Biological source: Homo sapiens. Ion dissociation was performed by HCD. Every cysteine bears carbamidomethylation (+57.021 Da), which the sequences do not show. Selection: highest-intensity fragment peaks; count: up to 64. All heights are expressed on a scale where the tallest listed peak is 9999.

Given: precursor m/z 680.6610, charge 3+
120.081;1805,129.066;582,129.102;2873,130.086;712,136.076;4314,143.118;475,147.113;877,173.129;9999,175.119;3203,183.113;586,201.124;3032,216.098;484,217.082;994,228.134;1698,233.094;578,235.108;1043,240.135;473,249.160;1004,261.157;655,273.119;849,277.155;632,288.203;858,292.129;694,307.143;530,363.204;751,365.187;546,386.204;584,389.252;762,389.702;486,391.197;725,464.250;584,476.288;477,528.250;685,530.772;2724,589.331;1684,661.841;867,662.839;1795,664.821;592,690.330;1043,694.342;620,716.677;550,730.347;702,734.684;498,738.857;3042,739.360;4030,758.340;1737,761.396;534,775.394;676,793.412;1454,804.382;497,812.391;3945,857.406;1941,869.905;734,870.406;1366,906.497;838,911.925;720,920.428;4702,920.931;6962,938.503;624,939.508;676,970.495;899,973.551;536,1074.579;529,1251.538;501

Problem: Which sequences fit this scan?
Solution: TVTDFPGFDERADAETLR (confidence 99%)

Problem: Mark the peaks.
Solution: 173.129 a2 | 920.931 y16++ M+1 | 920.428 y16++ | 739.360 y13++ M+1 | 812.391 y14++ | 175.119 y1 | 738.857 y13++ | 201.124 b2 | 530.772 y9++ | 120.081 Imm-F | 589.331 y5 | 870.406 y15++ M+1 | 690.330 y12++ | 217.082 internal TD | 288.203 y2 | 389.252 y3 | 869.905 y15++ | 730.347 y13-NH3++ | 775.394 y7 | 183.113 b2-H2O

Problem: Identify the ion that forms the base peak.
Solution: m/z 173.129 is identified as a2, representing the first 2 residues (TV), charge 1+, minus CO.

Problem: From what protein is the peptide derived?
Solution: Annexin A5 (ANXA5, P08758), residues 8 to 25.

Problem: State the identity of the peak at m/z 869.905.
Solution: m/z 869.905 represents y15++, namely the last 15 residues (DFPGFDERADAETLR), charge 2+.